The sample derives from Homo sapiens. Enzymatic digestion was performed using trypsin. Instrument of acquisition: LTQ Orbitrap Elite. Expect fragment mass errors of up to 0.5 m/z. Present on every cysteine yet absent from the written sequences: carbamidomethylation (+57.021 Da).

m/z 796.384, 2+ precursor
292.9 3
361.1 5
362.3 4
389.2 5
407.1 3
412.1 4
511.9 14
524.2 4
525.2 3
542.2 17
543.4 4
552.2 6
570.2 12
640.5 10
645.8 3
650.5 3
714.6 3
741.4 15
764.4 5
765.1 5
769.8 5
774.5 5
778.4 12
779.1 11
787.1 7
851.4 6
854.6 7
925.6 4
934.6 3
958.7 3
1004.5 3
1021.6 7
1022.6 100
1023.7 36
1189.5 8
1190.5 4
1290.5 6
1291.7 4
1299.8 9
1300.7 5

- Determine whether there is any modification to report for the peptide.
  Yes, oxidation on M12 and a SILAC label on K14.

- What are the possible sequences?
  YEGGYPALTEVM[Oxidation]NK[Label:2H(4)] 99%

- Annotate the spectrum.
  389.2 → b4-18
407.1 → b4
511.9 → y9(2+)
542.2 → a5
552.2 → b5-18
570.2 → b5
640.5 → y5
650.5 → y12(2+)
741.4 → y6
851.4 → b8
854.6 → y7
925.6 → y8
934.6 → b9-18
1022.6 → y9
1023.7 → y9 M+1
1299.8 → y12
1300.7 → y12 M+1